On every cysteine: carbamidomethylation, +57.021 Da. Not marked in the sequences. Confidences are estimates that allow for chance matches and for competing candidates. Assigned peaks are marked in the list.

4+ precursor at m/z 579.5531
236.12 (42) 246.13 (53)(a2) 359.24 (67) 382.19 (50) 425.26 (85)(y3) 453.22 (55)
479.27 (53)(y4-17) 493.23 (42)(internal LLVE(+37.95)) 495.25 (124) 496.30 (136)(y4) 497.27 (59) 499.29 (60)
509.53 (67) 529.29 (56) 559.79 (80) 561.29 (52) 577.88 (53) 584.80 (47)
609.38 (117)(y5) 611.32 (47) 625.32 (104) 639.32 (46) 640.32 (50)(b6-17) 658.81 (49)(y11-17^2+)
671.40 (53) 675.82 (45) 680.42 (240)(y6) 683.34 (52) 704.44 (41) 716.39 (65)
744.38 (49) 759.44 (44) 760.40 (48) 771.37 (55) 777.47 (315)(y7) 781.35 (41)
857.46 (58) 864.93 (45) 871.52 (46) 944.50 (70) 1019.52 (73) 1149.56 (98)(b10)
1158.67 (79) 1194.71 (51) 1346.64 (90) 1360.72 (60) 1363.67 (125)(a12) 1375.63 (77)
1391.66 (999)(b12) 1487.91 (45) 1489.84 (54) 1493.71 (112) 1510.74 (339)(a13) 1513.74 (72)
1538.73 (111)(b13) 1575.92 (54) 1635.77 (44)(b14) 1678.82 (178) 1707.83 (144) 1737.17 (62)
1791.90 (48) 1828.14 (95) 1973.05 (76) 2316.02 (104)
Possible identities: {"CIALAQLLVEQNFPAIAIHR + a calcium ion in place of two protons (+37.947 Da) (site open)": 0.40, "anything else": 0.60}
Measured neutral mass: 2314.183 Da

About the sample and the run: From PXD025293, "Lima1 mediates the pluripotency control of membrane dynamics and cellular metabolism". The sample is from Mus musculus. The sample: treatment: proximity-dependent biotinylation of Lima1 interactors; extract: anti-biotin antibody enrichment of biotinylated peptides. Protease: trypsin. Mass spectrometer: timsTOF Pro. Peaks come from MaxQuant's processed lists, in which most multiply charged fragments are given as 1+.